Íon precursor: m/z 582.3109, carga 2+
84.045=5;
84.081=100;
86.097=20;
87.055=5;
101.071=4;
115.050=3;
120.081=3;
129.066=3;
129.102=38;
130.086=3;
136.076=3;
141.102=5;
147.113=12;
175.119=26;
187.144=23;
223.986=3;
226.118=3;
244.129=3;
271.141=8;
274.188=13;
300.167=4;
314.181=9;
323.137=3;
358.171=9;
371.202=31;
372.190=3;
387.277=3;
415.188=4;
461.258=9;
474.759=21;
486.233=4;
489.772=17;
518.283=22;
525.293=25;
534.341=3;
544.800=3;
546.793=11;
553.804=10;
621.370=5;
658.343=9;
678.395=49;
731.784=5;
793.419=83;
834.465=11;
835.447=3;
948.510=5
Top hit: AGK[GG]DGSFLVR 0.99
Modifications: a diglycine remnant of ubiquitin on K3
Molecular formula: C50H82N16O16
Neutral mass: 1162.607 Da
Residues the ladder does not order: none
Peak labels: 175.119 -> y1 | 274.188 -> y2 | 387.277 -> y3 | 534.341 -> y4 | 621.370 -> y5 | 678.395 -> y6 | 793.419 -> y7 | 518.283 -> y8(2+) | 546.793 -> y9(2+) | 129.066 -> b2 | 371.202 -> b3 | 486.233 -> b4 | 101.071 -> a2 | 300.167 -> int. GK[GG] | 358.171 -> int. K[GG]D | 86.097 -> L/I immonium | 120.081 -> F immonium

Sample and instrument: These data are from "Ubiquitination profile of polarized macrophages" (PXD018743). The origin of the sample is Mus musculus. Sample conditions: material: macrophages; treatment: vehicle (PBS); extract: K-ε-GG ubiquitin remnant peptide enrichment. Digestion protease: trypsin. The fragmentation method was HCD, and the measurements were made on Q Exactive.